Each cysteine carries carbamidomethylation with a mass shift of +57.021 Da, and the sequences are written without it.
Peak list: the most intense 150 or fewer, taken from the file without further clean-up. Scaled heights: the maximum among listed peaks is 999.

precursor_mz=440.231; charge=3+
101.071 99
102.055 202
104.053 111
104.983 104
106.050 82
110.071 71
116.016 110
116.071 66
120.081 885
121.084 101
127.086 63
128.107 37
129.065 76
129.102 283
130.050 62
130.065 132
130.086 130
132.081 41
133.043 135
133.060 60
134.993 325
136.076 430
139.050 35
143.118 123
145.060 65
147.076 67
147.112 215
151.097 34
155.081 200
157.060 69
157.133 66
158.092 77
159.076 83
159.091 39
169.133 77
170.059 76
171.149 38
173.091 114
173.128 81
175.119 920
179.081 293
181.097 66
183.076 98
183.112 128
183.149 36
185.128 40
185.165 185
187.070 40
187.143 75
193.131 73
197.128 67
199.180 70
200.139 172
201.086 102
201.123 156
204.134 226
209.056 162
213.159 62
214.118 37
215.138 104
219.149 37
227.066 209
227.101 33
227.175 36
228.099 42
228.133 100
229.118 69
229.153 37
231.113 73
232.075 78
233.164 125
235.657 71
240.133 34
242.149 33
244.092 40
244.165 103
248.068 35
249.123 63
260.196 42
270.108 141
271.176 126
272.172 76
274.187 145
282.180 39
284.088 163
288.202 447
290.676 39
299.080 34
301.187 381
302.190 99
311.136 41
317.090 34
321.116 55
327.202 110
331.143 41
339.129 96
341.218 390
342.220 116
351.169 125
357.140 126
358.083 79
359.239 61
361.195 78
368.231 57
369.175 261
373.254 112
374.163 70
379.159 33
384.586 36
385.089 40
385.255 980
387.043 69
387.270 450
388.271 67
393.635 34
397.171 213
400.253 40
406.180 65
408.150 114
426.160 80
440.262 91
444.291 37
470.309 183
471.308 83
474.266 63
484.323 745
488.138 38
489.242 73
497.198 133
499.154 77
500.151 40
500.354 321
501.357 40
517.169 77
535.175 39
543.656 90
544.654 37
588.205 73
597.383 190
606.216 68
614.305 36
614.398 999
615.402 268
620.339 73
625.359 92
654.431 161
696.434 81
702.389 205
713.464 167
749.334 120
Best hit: EASSCAVNLVLR
Match confidence: 99%
Share of listed intensity explained: 27%
Bond coverage: 8 of 11
Organism: Homo sapiens
Measured neutral mass: 1317.671 Da
Order not fixed by the main ion series: E1-A2, S3-C5
What each peak is: y5 (614.398), y1 (175.119), y3 (387.270), y2 (288.202), y4 (500.354), y5 13C (615.402), a1 (102.055), y6 (713.464), b3-H2O (270.108), immonium C(cam) (133.043), b4-H2O (357.140), y2-NH3 (271.176), a2 (173.091), internal-VNL (327.202), b2 (201.086), b2-H2O (183.076), y6-NH3 (696.434), b5-H2O (517.169), y1-NH3 (158.092), b6-H2O (588.205), b6 (606.216), y3 13C (388.271), internal-CAV (331.143), y4 13C (501.357), b5 (535.175)

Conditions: The sample originates from Homo sapiens. Conditions of this sample: material: colorectal tissue, microdissected cells (FFPE); clinical group: normal mucosa. Enzyme used for proteolysis: trypsin. Fragmentation type: HCD.